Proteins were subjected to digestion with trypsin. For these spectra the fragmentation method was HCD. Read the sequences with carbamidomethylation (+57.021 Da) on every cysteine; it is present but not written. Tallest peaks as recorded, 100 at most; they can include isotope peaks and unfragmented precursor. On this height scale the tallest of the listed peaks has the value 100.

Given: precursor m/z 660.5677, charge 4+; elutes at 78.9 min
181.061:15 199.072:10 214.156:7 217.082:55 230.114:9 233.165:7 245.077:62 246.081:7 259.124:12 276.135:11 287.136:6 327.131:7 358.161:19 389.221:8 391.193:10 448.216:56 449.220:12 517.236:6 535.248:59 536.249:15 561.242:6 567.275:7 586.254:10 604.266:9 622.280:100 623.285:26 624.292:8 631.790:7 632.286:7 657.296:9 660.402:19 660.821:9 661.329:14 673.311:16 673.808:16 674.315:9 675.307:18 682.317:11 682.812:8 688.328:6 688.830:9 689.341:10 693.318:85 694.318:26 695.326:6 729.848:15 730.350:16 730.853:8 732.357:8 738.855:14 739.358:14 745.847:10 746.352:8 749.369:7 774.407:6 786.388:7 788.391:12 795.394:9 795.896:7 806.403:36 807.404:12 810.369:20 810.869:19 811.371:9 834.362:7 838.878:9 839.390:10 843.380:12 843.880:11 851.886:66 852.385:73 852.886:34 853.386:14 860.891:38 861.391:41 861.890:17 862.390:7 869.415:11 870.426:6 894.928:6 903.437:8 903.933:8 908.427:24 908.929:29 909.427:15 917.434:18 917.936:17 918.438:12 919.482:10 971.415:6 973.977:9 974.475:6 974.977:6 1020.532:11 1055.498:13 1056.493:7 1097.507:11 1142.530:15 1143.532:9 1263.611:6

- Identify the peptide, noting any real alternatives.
  - DEIFQVHWSPHNETILASSGTDR [99%]

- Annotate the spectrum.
  622.280  y6+
693.318  y7+
852.385  b14-H2O++ isotope
851.886  b14-H2O++
245.077  b2+
535.248  y5+
448.216  y4+
217.082  a2+
861.391  b14++ isotope
860.891  b14++
806.403  y8+
852.886  b14-H2O++ 2nd isotope
908.929  b15-H2O++ isotope
694.318  y7+ isotope
623.285  y6+ isotope
908.427  b15-H2O++
810.369  b13++
358.161  b3+
810.869  b13++ isotope
675.307  y7-H2O+
917.434  b15++
861.890  b14++ 2nd isotope
917.936  b15++ isotope
909.427  b15-H2O++ 2nd isotope
536.249  y5+ isotope
1142.530  b9+
853.386  b14-H2O++ 3rd isotope
1055.498  b8+
259.124  y5-H2O++
918.438  b15++ 2nd isotope
807.404  y8+ isotope
788.391  y8-H2O+
449.220  y4+ isotope
276.135  int. FQ
869.415  b7+
1020.532  y10+
919.482  y9+
391.193  y3+
745.847  b12++
1143.532  b9+ isotope
688.830  b11++
604.266  y6-H2O+
973.977  b16++
811.371  b13++ 2nd isotope
389.221  int. IFQ
746.352  b12++ isotope
732.357  b6+
624.292  y6+ 2nd isotope
749.369  y14++
1056.493  b8+ isotope
862.390  b14++ 3rd isotope
246.081  b2+ isotope
974.977  b16++ 2nd isotope
974.475  b16++ isotope
695.326  y7+ 2nd isotope
870.426  b7+ isotope
517.236  y5-H2O+
1263.611  y12+